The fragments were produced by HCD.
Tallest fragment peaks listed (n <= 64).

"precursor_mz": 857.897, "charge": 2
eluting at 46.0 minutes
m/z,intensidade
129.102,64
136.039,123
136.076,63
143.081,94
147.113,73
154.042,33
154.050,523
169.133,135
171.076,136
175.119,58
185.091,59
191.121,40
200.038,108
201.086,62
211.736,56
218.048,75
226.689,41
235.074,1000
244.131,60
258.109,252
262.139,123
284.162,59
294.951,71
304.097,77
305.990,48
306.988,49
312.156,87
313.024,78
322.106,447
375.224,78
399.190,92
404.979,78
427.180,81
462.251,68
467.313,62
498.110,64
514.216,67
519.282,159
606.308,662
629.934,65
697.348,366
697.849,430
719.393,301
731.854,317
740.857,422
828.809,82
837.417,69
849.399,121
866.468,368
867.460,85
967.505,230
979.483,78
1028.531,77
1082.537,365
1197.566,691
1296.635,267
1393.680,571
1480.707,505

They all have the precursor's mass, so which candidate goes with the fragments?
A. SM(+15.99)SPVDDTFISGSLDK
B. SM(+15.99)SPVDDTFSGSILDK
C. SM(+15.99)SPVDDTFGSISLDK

Answer: A, SM(+15.99)SPVDDTFISGSLDK.

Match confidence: 99%
Peaks accounted for: 235.074 -> b2, 1197.566 -> y11, 606.308 -> y6, 1393.680 -> y13, 1480.707 -> y14, 322.106 -> b3, 697.849 -> y13^2+ isotope, 740.857 -> y14^2+, 866.468 -> y8, 697.348 -> y13^2+, 1082.537 -> y10, 731.854 -> y14-H2O^2+, 719.393 -> y7, 1296.635 -> y12, 258.109 -> b3-CH4SO, 967.505 -> y9, 519.282 -> y5, 171.076 -> b2-CH4SO, 262.139 -> y2, 399.190 -> internal-SPVD, 312.156 -> internal-PVD, 427.180 -> internal-PVDD, 375.224 -> y3, 304.097 -> b3-H2O, 147.113 -> y1, 462.251 -> y4, 129.102 -> y1-H2O, 244.131 -> y2-H2O, 185.091 -> internal-SP, 284.162 -> internal-SPV